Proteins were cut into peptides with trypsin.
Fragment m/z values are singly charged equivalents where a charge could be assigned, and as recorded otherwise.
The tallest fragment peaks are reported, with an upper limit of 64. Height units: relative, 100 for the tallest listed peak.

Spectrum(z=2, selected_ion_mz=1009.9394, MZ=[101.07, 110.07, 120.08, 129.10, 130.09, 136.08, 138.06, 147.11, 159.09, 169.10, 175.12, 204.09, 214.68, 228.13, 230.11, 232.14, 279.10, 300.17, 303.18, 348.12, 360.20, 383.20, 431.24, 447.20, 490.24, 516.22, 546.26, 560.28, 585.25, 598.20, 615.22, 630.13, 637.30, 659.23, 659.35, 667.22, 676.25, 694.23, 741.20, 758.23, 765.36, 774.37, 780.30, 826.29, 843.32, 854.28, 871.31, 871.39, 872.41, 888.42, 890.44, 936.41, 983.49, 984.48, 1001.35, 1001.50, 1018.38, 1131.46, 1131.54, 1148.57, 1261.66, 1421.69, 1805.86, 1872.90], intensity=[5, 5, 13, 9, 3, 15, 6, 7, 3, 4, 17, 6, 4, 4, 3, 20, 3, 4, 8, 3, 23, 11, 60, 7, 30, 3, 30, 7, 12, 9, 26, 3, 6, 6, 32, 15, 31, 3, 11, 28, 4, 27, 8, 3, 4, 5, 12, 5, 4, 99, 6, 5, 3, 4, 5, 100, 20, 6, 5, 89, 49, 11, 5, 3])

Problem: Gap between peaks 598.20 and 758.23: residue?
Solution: Observed difference: 160.03. Matching residue: cysteine (C) with carbamidomethylation. Residue mass: 160.03.

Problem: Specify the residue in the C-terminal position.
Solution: Arginine [R].

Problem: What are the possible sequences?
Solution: KGNM[+15.9949]C[+47.9847]C[+57.0215]LFINDLDAGAGR (confidence 0.90)

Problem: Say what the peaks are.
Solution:
| m/z | ion |
|---|---|
| 120.08 | immonium F |
| 169.10 | b2-17 |
| 175.12 | y1 |
| 228.13 | internal-IN |
| 232.14 | y2 |
| 300.17 | b3 |
| 303.18 | y3 |
| 360.20 | y4 |
| 383.20 | b4-64 |
| 431.24 | y5 |
| 447.20 | b4 |
| 546.26 | y6 |
| 598.20 | b5 |
| 659.35 | y7 |
| 694.23 | b6-64 |
| 741.20 | b6-17 |
| 758.23 | b6 |
| 774.37 | y8 |
| 843.32 | a7 |
| 854.28 | b7-17 |
| 871.31 | b7 |
| 871.39 | y9-17 |
| 888.42 | y9 |
| 983.49 | y10-18 |
| 984.48 | y10-17 |
| 1001.35 | b8-17 |
| 1001.50 | y10 |
| 1018.38 | b8 |
| 1131.46 | b9 |
| 1131.54 | y11-17 |
| 1148.57 | y11 |
| 1261.66 | y12 |
| 1421.69 | y13 |